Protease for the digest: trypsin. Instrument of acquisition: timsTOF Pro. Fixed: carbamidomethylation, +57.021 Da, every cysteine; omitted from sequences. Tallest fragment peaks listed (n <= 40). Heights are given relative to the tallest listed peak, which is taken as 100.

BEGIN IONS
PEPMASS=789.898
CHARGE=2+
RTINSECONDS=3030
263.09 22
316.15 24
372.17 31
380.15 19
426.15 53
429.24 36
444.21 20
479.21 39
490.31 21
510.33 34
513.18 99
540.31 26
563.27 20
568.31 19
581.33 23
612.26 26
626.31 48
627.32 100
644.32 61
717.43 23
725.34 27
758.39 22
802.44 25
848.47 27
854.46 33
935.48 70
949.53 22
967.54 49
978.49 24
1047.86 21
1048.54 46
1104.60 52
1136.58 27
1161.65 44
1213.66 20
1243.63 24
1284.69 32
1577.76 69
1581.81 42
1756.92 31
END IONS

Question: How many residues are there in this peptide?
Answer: 14 residues in total.

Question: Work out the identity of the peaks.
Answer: 263.09: y2, 426.15: y3, 513.18: y4, 612.26: y5, 725.34: y6, 935.48: y8, 316.15: b3, 429.24: b4, 644.32: b6, 854.46: b8, 967.54: b9, 626.31: b6-H2O, 949.53: b9-H2O, 444.21: internal-DLNT, 479.21: internal-VSYE, 510.33: internal-PIIVS

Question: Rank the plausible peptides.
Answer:
- SLDLNTPIIVSYED [99%]